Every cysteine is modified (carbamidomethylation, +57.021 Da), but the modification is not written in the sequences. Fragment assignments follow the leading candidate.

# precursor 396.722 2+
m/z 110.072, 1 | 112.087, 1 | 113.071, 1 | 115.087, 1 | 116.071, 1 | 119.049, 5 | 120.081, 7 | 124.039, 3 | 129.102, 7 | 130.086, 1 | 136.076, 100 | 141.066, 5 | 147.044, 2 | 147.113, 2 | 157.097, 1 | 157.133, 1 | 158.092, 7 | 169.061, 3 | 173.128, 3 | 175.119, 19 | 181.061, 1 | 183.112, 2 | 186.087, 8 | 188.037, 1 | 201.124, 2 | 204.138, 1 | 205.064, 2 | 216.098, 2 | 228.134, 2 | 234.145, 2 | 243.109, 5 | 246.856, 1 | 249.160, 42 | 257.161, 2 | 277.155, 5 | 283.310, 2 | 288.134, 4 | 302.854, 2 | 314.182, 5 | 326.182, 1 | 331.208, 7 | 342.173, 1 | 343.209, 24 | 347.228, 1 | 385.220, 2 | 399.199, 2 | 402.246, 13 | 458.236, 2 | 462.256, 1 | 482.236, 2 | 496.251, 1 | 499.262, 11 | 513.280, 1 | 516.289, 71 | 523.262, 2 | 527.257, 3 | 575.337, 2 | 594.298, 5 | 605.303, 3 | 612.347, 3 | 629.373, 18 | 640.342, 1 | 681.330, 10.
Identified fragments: y1 +R (175.119), y3 +GV (331.208), y4 +A (402.246), y5 +N (516.289), y6 +L (629.373), b2 +YL (277.155), y1-NH3 (158.092), y2-NH3 (257.161), y3-NH3 (314.182), y4-NH3 (385.220), y5-NH3 (499.262), y6-NH3 (612.347), a2 (249.160), int GV-CO (129.102), int GV (157.097), int NA (186.087), int LN (228.134), int NAG (243.109), imm(R-NH3) (112.087), imm(Y) (136.076)
Possible sequences: {"YLNAGVR": 0.99}
Elemental formula: C35H57N11O10
Monoisotopic mass: 791.4290 Da
Intensity explained: 73%
Backbone bonds with an ion: 5 of 6
Precursor neutral mass: 791.429 Da

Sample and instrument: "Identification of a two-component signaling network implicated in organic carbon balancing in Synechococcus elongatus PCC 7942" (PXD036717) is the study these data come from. Source species: Synechococcus elongatus PCC 7942 = FACHB-805. Conditions of this sample: strain: PCC 7942; material: cells; genotype: sucrose export strain (CscB-SPS); extract: streptavidin-enriched biotinylated proteins; comparison: ManS-APEX2 bait versus parent strain without fusion. Protease: trypsin. Mass spectrometer used: Q Exactive. Processing: isotope clusters collapsed and converted to charge 1; other peaks left as measured.